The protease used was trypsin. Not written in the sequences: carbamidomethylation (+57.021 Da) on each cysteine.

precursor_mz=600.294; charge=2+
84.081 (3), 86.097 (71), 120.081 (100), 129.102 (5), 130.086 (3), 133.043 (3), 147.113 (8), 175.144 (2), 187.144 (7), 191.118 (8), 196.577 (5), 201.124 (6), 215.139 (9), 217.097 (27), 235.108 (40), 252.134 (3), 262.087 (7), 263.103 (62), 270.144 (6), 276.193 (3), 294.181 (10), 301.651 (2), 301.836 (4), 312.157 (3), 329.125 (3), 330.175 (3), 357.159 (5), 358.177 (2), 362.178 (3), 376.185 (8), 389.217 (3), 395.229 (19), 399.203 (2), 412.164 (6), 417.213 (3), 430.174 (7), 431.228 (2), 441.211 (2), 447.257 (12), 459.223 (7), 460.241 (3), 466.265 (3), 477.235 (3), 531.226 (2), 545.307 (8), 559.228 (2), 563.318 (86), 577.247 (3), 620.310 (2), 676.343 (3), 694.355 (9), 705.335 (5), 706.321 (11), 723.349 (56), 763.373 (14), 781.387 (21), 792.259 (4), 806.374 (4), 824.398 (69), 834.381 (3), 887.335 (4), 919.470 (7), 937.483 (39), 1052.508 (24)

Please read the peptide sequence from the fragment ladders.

The 2+ precursor ion, m/z 600.294, has neutral mass 1198.573 Da.

The y ladder begins at 19.018 (water plus a proton) and is read from the C-terminus:
y1 147.113: +128.095 = K
y2 294.181: +147.068 = F
y3 395.229: +101.048 = T
y4 466.265: +71.036 = A
y5 563.318: +97.053 = P
y6 723.349: +160.031 = C(+57.02)
y7 824.398: +101.049 = T
y8 937.483: +113.085 = L/I
y9 1052.508: +115.025 = D
Last y ion to whole peptide (MH+): 147.07 = F

b series (read from the N-terminus; start 1.007, a proton):
b2 263.103: +262.096 = a gap consistent with D + F, or M + M
b3 376.185: +113.082 = L/I
b4 477.235: +101.050 = T

The peptide comes out as FDLTCPATFK, calculated mass 1198.569 Da. Note that the steps do not separate L from I.

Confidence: 99%
Explained peaks: 84.08 (immonium K-NH3), 86.10 (immonium L/I), 120.08 (immonium F), 129.10 (y1-H2O), 130.09 (y1-NH3), 133.04 (immonium C(cam)), 147.11 (y1), 187.14 (int. LT-CO), 215.14 (int. LT), 235.11 (a2), 252.13 (int. PAT-H2O), 262.09 (int. TC), 263.10 (b2), 270.14 (int. PAT), 294.18 (y2), 329.13 (int. CPA), 358.18 (b3-H2O), 362.18 (y6++), 376.19 (b3), 395.23 (y3), 417.21 (int. PATF), 430.17 (int. TCPA), 459.22 (b4-H2O), 460.24 (y8-H2O++), 466.27 (y4), 477.24 (b4), 545.31 (y5-H2O), 563.32 (y5), 705.34 (y6-H2O), 706.32 (y6-NH3), 723.35 (y6), 824.40 (y7), 919.47 (y8-H2O), 937.48 (y8), 1052.51 (y9)